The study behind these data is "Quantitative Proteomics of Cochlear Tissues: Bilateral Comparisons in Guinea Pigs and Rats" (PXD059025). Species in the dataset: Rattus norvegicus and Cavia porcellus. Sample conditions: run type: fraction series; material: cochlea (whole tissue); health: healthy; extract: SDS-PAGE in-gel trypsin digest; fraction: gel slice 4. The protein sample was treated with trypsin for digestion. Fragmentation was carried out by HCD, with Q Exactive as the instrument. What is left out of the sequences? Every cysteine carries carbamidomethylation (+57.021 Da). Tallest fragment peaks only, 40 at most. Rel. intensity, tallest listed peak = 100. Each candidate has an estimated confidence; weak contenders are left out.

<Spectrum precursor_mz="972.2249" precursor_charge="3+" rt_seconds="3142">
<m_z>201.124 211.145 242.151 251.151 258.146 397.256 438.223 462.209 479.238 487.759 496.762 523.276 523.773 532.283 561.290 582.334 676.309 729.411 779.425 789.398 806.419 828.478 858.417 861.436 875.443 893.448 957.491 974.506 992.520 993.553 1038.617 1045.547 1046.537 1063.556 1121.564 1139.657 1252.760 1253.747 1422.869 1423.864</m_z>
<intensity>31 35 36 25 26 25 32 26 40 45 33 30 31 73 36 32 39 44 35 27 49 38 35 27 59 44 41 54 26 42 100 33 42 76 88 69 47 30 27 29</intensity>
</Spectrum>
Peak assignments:
397.26 y3 +HIK
582.33 y5 +NA
729.41 y6 +F
828.48 y7 +V
1038.62 y9 +PI
1139.66 y10 +T
1252.76 y11 +I
1422.87 y13 +GL
479.24 b4
806.42 b7 +VDI
893.45 b8 +S
992.52 b9 +V
496.76 b9++
1063.56 b10 +A
532.28 b10++
462.21 b4-NH3
676.31 b6-NH3
789.40 b7-NH3
875.44 b8-H2O
438.22 b8-H2O++
974.51 b9-H2O
487.76 b9-H2O++
1045.55 b10-H2O
1046.54 b10-NH3
523.28 b10-H2O++
523.77 b10-NH3++
201.12 int. IS
211.15 int. PI
242.15 int. AGL
251.15 int. HI
258.15 int. SVA
1423.86 y13 isotope
Candidate: QNHVVDISVAVSTAAGLITPIVFNAHIK
ID confidence: fairly confident
Not ruled out: none
Error: +15.5 ppm | Intensity explained: 80% | Backbone bonds with an ion: 13 of 27 | Protein match: Acetyltransferase component of pyruvate dehydrogenase complex (DLAT, A0A286Y2Z4) | Protein positions: 508-535 | Taxon: Cavia porcellus | Residues whose order the peaks leave open: Q1-V4, V5-I7, V11-A15, G16-L17, P20-I21, N24-A25, H26-K28